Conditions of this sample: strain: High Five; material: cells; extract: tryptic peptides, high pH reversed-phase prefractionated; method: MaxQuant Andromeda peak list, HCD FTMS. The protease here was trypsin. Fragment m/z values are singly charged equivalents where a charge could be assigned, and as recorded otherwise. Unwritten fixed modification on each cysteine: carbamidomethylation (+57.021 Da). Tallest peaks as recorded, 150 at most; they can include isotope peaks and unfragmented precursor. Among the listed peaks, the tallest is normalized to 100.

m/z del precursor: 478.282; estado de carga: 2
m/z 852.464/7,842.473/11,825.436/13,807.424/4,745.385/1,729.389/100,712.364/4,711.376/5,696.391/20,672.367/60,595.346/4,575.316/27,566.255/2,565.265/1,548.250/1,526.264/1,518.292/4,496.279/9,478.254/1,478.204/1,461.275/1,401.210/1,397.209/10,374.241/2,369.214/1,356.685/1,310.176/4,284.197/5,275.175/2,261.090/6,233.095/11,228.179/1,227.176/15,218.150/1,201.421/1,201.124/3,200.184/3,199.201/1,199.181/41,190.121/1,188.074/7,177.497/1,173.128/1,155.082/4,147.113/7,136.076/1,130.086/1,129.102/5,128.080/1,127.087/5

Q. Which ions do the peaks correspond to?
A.
147.113 y1 +K
374.241 y3 +NL
461.275 y4 +S
518.292 y5 +G
575.316 y6 +G
672.367 y7 +P
729.389 y8 +G
842.473 y9 +L
227.176 b2 +LL
284.197 b3 +G
129.102 y1-H2O
130.086 y1-NH3
711.376 y8-H2O
712.364 y8-NH3
356.685 y8-NH3^2
199.181 a2
127.087 GP-CO internal
155.082 GP internal
526.264 PGGSNL internal
200.184 a2+i
228.179 b2+i

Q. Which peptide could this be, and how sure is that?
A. LLGPGGSNLK (0.99)